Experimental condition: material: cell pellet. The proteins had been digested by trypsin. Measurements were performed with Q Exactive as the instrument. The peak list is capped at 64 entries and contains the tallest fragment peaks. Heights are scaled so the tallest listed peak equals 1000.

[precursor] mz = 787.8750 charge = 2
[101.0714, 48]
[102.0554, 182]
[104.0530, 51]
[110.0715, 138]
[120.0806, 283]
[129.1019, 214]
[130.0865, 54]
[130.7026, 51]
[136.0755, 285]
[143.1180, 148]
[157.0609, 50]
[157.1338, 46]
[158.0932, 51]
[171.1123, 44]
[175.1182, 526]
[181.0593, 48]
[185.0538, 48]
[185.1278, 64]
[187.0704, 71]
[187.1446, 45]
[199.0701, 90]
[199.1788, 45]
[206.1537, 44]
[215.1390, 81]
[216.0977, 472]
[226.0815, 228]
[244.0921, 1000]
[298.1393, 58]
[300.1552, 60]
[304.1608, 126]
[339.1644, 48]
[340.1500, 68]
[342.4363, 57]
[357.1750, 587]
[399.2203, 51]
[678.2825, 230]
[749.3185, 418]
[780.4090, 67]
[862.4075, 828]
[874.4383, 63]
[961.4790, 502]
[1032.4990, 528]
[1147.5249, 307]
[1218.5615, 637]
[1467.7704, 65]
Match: NELADAVIAMNEER (99%)
Modified residues: none
Calculated mass: 1573.7406 Da
Precursor mass error: -3.3 ppm
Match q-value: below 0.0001
Protein match: Single-stranded-DNA-specific exonuclease RecJ (HMPREF9195_00541, A0AA87TFT4)
Order taken from the database: N1-E2, M10-E12
Peak identities:
| m/z | ion |
|---|---|
| 175.1182 | y1 |
| 304.1608 | y2 |
| 678.2825 | y5 |
| 749.3185 | y6 |
| 862.4075 | y7 |
| 961.4790 | y8 |
| 1032.4990 | y9 |
| 1147.5249 | y10 |
| 1218.5615 | y11 |
| 244.0921 | b2 |
| 357.1750 | b3 |
| 158.0932 | y1-NH3 |
| 226.0815 | b2-H2O |
| 339.1644 | b3-H2O |
| 340.1500 | b3-NH3 |
| 216.0977 | a2 |
| 143.1180 | int. AV-CO |
| 157.1338 | int. LA-CO |
| 171.1123 | int. AV |
| 185.1278 | int. LA |
| 187.0704 | int. AD |
| 300.1552 | int. LAD |
| 399.2203 | int. DAVI |
| 102.0554 | imm. E |
| 104.0530 | imm. M |